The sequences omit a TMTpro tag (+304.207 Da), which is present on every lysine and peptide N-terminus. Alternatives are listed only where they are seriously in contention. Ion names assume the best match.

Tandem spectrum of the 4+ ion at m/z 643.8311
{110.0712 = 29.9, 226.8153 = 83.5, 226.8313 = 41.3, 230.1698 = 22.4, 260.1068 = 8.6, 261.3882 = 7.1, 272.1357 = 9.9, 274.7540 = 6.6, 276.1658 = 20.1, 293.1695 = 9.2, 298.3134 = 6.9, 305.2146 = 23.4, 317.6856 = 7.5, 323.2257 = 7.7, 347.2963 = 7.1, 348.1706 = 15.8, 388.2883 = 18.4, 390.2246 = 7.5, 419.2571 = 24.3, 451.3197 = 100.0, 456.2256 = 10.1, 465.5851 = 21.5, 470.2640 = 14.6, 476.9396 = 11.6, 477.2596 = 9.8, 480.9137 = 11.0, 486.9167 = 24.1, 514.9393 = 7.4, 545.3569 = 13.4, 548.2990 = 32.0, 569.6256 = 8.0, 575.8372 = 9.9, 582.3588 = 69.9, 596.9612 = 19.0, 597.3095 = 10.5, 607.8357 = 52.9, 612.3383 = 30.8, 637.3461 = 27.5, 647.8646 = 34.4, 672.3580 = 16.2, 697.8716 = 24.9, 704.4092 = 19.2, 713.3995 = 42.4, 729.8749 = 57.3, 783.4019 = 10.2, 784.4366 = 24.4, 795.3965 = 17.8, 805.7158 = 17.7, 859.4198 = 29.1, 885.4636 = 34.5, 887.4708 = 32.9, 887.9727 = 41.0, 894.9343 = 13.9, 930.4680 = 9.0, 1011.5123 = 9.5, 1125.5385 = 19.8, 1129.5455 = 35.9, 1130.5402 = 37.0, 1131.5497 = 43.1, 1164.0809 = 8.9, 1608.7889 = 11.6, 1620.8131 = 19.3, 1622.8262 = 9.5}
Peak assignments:
mz,ion
305.2146,cleaved tag
419.2571,b1
451.3197,y1
548.2990,b2
582.3588,y2
607.8357,b5 2+
672.3580,b6 2+
713.3995,y3
729.8749,b7 2+
784.4366,y4
795.3965,b8 2+
859.4198,b9 2+
894.9343,b10 2+
Interpretation: NEM(+15.99)SKEDMQAAMMK - 99%
Modified residues: oxidation on M3
Elemental formula: C88[13C]21H185N21[15N]6O34S4
Calculated mass: 2571.2987 Da
Error: -1.3 ppm
Intensity explained: 34%
Bond coverage: 11 of 13
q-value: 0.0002
Protein: Peptidyl-prolyl cis-trans isomerase (fkpA, Q6MK44)
Measured neutral mass: 2571.295 Da
Stretches of unproven order: M3-K5

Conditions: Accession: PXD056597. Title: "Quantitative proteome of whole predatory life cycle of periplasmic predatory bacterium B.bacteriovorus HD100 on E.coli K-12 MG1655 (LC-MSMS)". Organism of origin: Bdellovibrio bacteriovorus HD100. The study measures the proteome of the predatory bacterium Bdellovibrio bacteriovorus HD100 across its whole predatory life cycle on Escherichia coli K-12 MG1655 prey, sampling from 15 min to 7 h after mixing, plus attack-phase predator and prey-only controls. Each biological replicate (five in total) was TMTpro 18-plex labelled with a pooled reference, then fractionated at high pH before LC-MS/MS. Experimental condition: strain: HD100 and K-12 MG1655; material: cell pellet; genotype: wild type; medium: Ca/HEPES buffer. Digestion protease: trypsin. Instrument = Orbitrap Fusion Lumos.